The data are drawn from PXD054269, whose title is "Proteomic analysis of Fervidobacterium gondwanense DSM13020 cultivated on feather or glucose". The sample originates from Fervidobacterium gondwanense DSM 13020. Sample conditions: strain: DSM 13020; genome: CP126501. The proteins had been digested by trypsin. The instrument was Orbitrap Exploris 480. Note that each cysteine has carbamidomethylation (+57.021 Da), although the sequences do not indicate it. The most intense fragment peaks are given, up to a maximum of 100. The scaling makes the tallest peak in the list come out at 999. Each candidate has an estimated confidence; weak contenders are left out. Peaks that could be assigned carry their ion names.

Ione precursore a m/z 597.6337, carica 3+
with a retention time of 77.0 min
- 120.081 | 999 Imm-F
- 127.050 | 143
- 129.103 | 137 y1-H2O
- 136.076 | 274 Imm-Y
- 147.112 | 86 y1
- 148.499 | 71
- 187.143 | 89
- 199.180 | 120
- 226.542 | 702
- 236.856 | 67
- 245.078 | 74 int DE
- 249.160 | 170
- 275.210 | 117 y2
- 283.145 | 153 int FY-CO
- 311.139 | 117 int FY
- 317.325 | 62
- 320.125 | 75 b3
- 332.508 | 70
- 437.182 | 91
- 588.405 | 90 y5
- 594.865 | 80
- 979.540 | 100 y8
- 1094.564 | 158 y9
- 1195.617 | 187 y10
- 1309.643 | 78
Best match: GDFYLTDDEFSIIKK, 99%
Modifications: none; Molecular formula: C83H123N17O27; Calculated mass: 1789.8774 Da; Share of listed intensity explained: 60%; Cleavages seen: 7 of 14; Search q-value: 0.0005; Organism: Fervidobacterium gondwanense; Order not shown by the fragments: G1-F3, Y4-L5, D8-F10, S11-I13